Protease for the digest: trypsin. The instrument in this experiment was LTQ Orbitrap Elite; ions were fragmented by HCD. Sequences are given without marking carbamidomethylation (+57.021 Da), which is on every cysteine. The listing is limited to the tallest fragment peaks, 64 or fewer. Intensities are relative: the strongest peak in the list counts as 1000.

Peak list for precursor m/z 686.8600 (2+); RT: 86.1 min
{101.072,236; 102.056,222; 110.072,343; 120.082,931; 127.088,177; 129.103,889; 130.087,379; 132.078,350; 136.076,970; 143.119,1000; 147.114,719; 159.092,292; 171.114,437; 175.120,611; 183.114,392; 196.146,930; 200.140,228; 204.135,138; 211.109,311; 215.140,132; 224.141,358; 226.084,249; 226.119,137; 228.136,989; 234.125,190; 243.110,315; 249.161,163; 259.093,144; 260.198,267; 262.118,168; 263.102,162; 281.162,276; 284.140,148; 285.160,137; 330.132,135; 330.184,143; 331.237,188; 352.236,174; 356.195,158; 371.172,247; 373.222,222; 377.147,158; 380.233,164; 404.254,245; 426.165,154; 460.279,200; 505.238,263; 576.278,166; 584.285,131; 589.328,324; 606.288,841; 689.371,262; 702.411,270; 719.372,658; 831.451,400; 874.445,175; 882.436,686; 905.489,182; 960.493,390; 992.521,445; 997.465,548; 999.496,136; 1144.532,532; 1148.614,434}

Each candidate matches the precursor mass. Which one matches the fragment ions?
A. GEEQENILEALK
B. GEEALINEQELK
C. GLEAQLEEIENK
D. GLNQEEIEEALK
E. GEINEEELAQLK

GLNQEEIEEALK, option D.

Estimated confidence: 90%
Peaks accounted for: imm. Q = 101.07, imm. E = 102.06, y(1)-H2O = 129.10, y(1)-NH3 = 130.09, a(2) = 143.12, y(1) = 147.11, b(2) = 171.11, y(2) = 260.20, b(3) = 285.16, int. EEA = 330.13, y(3) = 331.24, int. LNQ = 356.20, y(4) = 460.28, y(5) = 589.33, y(6) = 702.41, y(7) = 831.45, y(8) = 960.49
Further peaks fit a co-eluting peptide: LNFDYITSNER, charge 2, m/z 686.33; its peaks: y(1) = 175.12, b(2) = 228.14, y(4) = 505.24, y(5) = 606.29, y(6) = 719.37, y(7) = 882.44, y(8) = 997.47, y(9) = 1144.53